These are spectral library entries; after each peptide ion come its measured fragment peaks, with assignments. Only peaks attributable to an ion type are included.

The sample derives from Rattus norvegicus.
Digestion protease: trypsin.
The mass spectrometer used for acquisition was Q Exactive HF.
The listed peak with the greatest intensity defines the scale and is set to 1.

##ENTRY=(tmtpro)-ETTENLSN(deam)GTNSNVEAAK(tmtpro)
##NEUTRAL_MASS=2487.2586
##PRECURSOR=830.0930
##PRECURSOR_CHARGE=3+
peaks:
202.082 | 0.131 = int. NS
305.215 | 0.180 = cleaved tag
434.257 | 0.140 = b1
451.320 | 0.699 = y1
522.357 | 0.599 = y2
535.303 | 0.083 = b2
593.394 | 0.702 = y3
618.343 | 0.047 = b3-H2O
636.351 | 0.150 = b3
704.427 | 0.151 = y4-H2O
722.438 | 1.000 = y4
765.396 | 0.453 = b4
821.506 | 0.273 = y5
851.441 | 0.057 = a5
879.438 | 0.870 = b5
935.550 | 0.113 = y6
964.527 | 0.152 = a6
992.523 | 0.755 = b6
1022.579 | 0.133 = y7
1061.542 | 0.063 = b7-H2O
1079.555 | 0.379 = b7
1194.583 | 0.371 = b8
1251.605 | 0.109 = b9
1334.647 | 0.058 = b10-H2O
1352.649 | 0.131 = b10
1466.692 | 0.052 = b11
1553.727 | 0.115 = b12
1748.821 | 0.066 = b14-H2O
1766.836 | 0.107 = b14
Confidence: confident, 98%

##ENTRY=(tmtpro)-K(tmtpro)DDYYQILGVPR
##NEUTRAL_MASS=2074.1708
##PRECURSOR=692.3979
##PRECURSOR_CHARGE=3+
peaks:
136.076 | 0.059 = imm. Y
175.119 | 0.055 = y1
255.145 | 0.178 = y2-NH3
272.172 | 0.135 = y2
305.215 | 0.033 = cleaved tag
428.262 | 0.094 = y4
541.346 | 0.125 = y5
654.430 | 0.098 = y6
782.488 | 0.106 = y7
852.543 | 0.080 = b2
945.554 | 0.100 = y8
967.571 | 0.251 = b3
1108.616 | 0.514 = y9
1130.633 | 0.110 = b4
1206.619 | 0.029 = y10-NH3
1223.643 | 0.331 = y10
1265.702 | 0.047 = a5
1293.698 | 0.143 = b5
1338.671 | 0.163 = y11
1393.759 | 0.059 = a6
1421.757 | 0.401 = b6
1506.848 | 0.041 = a7
1534.840 | 0.201 = b7
1647.924 | 0.057 = b8
1704.945 | 0.111 = b9
2075.180 | 1.000 = precursor
Confidence: confident, 99%

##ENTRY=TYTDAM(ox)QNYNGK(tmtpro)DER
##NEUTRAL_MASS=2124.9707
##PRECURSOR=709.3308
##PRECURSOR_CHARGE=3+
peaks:
136.076 | 0.250 = imm. Y
175.119 | 0.115 = y1
189.087 | 0.023 = int. TD-CO
217.082 | 0.081 = int. TD
237.124 | 1.000 = a2
265.118 | 0.175 = b2
288.119 | 0.059 = int. TDA
304.162 | 0.393 = y2
305.215 | 0.042 = cleaved tag
605.358 | 0.025 = int. GK(tmtpro)D
705.357 | 0.023 = y9-H2O++
719.400 | 0.024 = int. NGK(tmtpro)D
908.513 | 0.059 = y5
922.431 | 0.027 = y13-H2O++
1022.555 | 0.125 = y6
1185.618 | 0.112 = y7
1299.661 | 0.190 = y8
1410.696 | 0.112 = y9-NH3
1427.720 | 0.195 = y9
Confidence: confident, 99%